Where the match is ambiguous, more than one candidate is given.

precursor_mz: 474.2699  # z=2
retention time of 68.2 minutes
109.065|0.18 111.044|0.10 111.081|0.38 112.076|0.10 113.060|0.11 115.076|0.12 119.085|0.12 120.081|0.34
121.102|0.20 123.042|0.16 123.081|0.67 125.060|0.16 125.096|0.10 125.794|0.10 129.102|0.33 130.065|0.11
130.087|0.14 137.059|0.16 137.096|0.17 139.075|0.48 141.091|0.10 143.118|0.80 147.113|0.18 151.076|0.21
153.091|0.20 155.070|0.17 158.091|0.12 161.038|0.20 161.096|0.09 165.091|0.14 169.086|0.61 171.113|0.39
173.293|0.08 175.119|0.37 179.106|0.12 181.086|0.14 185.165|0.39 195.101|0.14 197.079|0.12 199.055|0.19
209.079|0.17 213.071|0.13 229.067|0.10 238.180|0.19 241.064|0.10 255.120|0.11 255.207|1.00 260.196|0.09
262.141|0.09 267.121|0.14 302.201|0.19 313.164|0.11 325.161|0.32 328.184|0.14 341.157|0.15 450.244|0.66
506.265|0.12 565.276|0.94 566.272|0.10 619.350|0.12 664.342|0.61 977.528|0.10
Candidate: GLLVDAFGR, 99%
PTMs: none; Formula: C43H70N12O12; Monoisotopic mass: 946.5236 Da; Cleavages seen: 5 of 8; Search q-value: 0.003; From protein: Uncharacterized protein (PTTT1_LOCUS10866, A0A8J9X0C9); Neutral mass: 946.525 Da; Order not fixed by the main ion series: G1-L2, A6-G8
Fragment annotation:
109.065|0.18[unassigned] 111.044|0.10[unassigned] 111.081|0.38[unassigned] 112.076|0.10[unassigned] 113.060|0.11[unassigned] 115.076|0.12[unassigned] 119.085|0.12[unassigned] 120.081|0.34[imm. F]
121.102|0.20[unassigned] 123.042|0.16[unassigned] 123.081|0.67[unassigned] 125.060|0.16[unassigned] 125.096|0.10[unassigned] 125.794|0.10[unassigned] 129.102|0.33[unassigned] 130.065|0.11[unassigned]
130.087|0.14[unassigned] 137.059|0.16[unassigned] 137.096|0.17[unassigned] 139.075|0.48[unassigned] 141.091|0.10[unassigned] 143.118|0.80[a2] 147.113|0.18[unassigned] 151.076|0.21[unassigned]
153.091|0.20[unassigned] 155.070|0.17[unassigned] 158.091|0.12[y1-17] 161.038|0.20[unassigned] 161.096|0.09[unassigned] 165.091|0.14[unassigned] 169.086|0.61[unassigned] 171.113|0.39[b2]
173.293|0.08[unassigned] 175.119|0.37[y1] 179.106|0.12[unassigned] 181.086|0.14[unassigned] 185.165|0.39[unassigned] 195.101|0.14[unassigned] 197.079|0.12[unassigned] 199.055|0.19[unassigned]
209.079|0.17[unassigned] 213.071|0.13[unassigned] 229.067|0.10[unassigned] 238.180|0.19[unassigned] 241.064|0.10[unassigned] 255.120|0.11[unassigned] 255.207|1.00[unassigned] 260.196|0.09[unassigned]
262.141|0.09[unassigned] 267.121|0.14[unassigned] 302.201|0.19[unassigned] 313.164|0.11[unassigned] 325.161|0.32[unassigned] 328.184|0.14[int LVD] 341.157|0.15[unassigned] 450.244|0.66[y4]
506.265|0.12[unassigned] 565.276|0.94[y5] 566.272|0.10[unassigned] 619.350|0.12[unassigned] 664.342|0.61[y6] 977.528|0.10[unassigned]

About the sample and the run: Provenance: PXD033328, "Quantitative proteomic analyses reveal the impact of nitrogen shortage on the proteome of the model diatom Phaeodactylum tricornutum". The sample was taken from Phaeodactylum tricornutum. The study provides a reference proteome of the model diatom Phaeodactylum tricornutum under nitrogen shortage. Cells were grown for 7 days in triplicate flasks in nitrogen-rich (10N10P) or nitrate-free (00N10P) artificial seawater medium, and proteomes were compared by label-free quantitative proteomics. Conditions of this sample: strain: Pt1 CCMP2561; material: cells; time: 7 days. Proteolysis: trypsin. Spectra were recorded on Q Exactive HF using HCD fragmentation.